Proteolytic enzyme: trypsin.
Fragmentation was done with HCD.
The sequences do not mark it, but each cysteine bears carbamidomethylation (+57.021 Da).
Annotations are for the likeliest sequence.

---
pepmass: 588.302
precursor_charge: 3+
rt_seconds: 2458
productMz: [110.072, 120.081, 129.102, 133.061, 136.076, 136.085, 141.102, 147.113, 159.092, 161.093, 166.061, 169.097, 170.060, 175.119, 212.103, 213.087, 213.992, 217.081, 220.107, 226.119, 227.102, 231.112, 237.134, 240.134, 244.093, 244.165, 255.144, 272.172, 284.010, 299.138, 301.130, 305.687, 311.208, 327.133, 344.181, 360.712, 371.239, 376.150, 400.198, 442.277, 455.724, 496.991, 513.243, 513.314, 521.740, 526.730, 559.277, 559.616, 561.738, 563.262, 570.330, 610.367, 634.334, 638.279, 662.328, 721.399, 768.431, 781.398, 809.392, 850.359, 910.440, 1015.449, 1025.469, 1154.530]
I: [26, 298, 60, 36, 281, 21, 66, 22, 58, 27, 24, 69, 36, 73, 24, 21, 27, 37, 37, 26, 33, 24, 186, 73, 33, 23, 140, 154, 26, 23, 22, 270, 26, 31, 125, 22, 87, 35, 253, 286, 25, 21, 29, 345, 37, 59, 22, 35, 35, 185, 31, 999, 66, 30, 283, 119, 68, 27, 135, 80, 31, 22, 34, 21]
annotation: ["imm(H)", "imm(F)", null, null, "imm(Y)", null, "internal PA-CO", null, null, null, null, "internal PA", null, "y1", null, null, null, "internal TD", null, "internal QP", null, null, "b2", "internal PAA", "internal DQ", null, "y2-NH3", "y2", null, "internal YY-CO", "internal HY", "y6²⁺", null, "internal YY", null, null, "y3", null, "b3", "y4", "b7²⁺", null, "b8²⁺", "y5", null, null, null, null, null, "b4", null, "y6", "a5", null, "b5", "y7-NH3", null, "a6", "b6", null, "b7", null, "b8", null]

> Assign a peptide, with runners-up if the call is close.
VHYYVFTDQPAAVPR, almost certain, 99%

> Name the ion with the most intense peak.
Peak at m/z 610.367, assigned y6: the last 6 residues (PAAVPR), charge 1+.

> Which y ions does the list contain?
y1, y2, y3, y4, y5 and y6.